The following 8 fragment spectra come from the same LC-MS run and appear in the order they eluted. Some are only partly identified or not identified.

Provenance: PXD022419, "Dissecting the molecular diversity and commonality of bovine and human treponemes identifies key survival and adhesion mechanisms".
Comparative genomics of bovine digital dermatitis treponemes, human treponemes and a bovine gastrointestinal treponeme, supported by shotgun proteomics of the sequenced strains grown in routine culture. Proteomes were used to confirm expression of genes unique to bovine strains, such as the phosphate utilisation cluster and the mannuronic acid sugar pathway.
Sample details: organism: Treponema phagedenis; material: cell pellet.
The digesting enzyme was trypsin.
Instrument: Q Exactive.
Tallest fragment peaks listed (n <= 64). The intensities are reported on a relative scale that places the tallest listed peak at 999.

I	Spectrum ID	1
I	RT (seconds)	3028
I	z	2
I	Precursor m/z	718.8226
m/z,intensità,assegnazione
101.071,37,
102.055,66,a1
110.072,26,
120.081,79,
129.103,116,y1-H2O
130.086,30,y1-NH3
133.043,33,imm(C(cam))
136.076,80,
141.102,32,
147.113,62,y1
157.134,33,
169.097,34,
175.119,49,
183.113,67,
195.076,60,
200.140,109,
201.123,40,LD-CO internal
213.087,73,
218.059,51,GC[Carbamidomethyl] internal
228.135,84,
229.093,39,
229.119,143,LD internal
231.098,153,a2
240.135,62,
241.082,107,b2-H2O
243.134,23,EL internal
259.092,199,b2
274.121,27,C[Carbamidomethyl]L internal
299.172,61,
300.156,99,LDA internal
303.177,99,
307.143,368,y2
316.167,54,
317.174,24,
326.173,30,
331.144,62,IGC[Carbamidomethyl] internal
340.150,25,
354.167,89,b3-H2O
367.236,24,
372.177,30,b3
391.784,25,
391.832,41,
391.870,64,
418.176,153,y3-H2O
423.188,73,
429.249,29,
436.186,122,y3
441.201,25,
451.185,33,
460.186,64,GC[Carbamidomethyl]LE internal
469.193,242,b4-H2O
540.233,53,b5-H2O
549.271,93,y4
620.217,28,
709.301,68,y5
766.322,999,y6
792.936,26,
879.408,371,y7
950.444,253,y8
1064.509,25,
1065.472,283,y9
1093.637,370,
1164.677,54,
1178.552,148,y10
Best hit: EELDAIGC[Carbamidomethyl]LEC[Carbamidomethyl]K (secure)
Modified residues: carbamidomethylation on C8 and carbamidomethylation on C11 | Explained intensity: 70% | Bond coverage: 10 of 11 | Order not shown by the fragments: none

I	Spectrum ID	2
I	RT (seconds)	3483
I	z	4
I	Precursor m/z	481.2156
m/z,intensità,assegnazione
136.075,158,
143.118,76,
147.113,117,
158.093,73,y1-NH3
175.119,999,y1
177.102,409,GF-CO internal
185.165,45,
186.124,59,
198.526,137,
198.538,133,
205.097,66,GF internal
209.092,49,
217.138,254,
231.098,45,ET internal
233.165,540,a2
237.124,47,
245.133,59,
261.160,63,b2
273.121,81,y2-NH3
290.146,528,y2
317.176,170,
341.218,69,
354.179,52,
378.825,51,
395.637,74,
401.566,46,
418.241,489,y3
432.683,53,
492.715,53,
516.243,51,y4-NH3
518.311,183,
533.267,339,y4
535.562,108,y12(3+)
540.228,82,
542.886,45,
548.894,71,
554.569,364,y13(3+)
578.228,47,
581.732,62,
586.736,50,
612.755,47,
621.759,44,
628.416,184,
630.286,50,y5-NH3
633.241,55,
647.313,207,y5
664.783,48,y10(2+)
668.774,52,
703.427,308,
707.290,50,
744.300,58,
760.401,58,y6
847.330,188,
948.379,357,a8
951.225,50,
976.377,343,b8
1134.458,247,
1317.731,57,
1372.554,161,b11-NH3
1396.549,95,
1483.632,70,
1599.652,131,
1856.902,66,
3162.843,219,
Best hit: FIGFETNEWLNDKDR plus a calcium ion in place of two protons (+37.947 Da), site not determined (probable)

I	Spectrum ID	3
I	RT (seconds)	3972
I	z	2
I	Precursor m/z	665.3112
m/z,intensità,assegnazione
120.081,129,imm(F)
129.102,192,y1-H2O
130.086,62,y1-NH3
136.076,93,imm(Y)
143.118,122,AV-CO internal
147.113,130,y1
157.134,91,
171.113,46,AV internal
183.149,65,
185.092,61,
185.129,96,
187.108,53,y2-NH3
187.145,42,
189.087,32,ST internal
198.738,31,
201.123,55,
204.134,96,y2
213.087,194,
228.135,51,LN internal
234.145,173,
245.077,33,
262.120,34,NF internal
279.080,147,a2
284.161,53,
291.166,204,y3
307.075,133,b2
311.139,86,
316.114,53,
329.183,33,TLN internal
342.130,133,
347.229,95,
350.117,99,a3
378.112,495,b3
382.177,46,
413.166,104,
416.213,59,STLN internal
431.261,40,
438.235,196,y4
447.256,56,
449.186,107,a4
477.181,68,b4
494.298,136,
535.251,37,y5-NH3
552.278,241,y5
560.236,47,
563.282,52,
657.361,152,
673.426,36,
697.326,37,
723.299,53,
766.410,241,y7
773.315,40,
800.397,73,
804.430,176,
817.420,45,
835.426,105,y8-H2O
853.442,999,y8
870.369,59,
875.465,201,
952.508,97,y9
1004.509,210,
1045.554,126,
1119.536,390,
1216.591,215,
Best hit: C[Pyro-carbamidomethyl]YAVSTLNFSGK (favoured)

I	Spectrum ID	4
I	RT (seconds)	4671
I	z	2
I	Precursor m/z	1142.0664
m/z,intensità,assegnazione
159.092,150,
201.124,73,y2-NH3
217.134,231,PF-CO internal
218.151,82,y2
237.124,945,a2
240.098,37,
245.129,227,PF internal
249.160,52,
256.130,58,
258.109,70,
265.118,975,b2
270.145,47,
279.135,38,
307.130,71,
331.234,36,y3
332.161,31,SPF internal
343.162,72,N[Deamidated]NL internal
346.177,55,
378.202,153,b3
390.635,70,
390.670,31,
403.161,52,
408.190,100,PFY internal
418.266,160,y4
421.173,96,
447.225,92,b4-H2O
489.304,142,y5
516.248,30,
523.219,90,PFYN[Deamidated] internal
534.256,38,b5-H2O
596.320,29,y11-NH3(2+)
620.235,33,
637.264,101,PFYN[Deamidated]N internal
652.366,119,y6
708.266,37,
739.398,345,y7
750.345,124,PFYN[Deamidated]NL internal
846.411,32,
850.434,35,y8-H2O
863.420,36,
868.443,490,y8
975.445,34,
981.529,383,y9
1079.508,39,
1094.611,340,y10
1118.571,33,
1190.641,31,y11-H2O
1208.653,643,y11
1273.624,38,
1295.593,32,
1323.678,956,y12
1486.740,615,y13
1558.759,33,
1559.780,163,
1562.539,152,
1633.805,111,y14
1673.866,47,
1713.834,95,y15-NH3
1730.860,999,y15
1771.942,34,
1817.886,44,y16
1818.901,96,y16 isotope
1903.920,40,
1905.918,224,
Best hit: TYISSPFYN[Deamidated]NLIESYASLAK selected as M+1 (probable)
Modified residues: deamidation on N9 | Explained intensity: 83% | Bond coverage: 17 of 19 | Order not shown by the fragments: T1-Y2, A19-K20

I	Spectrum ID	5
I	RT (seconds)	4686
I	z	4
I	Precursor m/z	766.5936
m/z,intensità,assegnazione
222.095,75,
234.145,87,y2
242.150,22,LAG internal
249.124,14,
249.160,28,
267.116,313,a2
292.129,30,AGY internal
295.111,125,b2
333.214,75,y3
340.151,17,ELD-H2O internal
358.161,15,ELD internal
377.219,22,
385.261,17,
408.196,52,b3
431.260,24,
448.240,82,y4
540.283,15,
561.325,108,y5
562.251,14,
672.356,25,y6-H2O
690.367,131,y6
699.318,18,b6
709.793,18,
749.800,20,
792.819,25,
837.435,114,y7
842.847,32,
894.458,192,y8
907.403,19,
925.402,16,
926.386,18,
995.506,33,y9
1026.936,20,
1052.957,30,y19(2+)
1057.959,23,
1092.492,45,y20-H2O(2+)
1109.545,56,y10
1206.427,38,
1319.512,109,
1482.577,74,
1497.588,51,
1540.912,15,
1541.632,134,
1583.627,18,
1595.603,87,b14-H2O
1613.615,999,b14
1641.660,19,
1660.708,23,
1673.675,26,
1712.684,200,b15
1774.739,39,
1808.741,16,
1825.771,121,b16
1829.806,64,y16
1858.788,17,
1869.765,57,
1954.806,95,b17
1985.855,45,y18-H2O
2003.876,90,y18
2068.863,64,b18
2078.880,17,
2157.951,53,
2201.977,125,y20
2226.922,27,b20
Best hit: MYLAGYYPTSSPEDVLENTGFELDVSK plus a calcium ion in place of two protons (+37.947 Da), site not determined (probable)

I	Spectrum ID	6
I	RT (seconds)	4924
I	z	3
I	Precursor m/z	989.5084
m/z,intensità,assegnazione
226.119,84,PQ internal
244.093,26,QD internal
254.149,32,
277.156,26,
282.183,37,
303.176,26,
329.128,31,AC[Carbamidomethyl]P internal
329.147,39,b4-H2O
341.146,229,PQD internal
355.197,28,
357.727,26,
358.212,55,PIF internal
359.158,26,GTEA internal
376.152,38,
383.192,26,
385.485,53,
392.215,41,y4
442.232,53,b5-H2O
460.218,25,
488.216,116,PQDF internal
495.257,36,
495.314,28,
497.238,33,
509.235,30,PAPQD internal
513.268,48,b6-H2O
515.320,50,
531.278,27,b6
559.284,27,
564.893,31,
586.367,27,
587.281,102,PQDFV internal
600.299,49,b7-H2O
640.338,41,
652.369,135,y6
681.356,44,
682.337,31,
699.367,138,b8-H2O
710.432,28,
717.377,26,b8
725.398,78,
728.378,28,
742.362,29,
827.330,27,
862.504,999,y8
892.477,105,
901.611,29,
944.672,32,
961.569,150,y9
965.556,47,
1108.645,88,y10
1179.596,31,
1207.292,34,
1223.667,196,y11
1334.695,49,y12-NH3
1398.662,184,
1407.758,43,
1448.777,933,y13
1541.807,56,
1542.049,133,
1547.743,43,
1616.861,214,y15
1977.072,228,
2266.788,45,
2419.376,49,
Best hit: SATSLASVIGTEAC[Carbamidomethyl]PAPQDFVPIFLSSAK selected as M+2 (probable)
Modified residues: carbamidomethylation on C14 | Explained intensity: 67% | Bond coverage: 10 of 28 | Order not shown by the fragments: S1-A6, S7-V8, I9-C14, P15-A16, P17-Q18, P22-I23, F24-L25, S26-K29

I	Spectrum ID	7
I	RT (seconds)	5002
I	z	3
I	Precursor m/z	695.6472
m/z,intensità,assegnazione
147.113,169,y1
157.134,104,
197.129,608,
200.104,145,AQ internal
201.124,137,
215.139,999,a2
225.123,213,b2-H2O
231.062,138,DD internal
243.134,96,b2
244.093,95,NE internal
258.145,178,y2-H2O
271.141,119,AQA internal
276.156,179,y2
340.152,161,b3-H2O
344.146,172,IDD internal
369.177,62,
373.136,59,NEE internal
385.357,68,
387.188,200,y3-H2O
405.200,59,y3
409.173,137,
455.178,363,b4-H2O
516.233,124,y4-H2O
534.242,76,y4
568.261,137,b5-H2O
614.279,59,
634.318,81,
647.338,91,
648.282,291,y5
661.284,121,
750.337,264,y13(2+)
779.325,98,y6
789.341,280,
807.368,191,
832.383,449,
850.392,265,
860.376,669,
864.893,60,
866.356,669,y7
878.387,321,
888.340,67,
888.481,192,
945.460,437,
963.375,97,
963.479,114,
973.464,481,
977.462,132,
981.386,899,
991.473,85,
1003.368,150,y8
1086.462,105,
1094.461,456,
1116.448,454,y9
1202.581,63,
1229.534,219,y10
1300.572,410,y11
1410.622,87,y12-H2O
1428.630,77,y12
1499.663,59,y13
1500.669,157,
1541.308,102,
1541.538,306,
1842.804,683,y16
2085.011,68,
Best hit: EIDDLAQAIIDSMNEEEK and a sodium ion in place of a proton (+21.982 Da), position not fixed by the fragments (probable)

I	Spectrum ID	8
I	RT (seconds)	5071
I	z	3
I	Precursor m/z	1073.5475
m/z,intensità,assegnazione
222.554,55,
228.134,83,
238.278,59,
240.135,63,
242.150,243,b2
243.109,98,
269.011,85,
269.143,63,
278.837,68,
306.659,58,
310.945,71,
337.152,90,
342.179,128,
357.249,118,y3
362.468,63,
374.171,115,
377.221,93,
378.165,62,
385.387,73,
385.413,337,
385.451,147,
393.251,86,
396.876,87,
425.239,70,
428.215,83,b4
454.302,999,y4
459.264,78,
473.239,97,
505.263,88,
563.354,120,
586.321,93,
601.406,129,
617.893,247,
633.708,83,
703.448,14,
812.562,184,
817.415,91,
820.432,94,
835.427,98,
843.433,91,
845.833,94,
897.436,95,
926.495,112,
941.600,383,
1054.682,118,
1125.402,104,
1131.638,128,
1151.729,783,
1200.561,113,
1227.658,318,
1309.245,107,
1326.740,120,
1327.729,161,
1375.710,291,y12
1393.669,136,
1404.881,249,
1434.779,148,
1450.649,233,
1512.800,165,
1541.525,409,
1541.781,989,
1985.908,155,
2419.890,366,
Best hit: IQEGQPFEVLIDYAHTPSSFQMLMPPIK selected as M+2 (uncertain)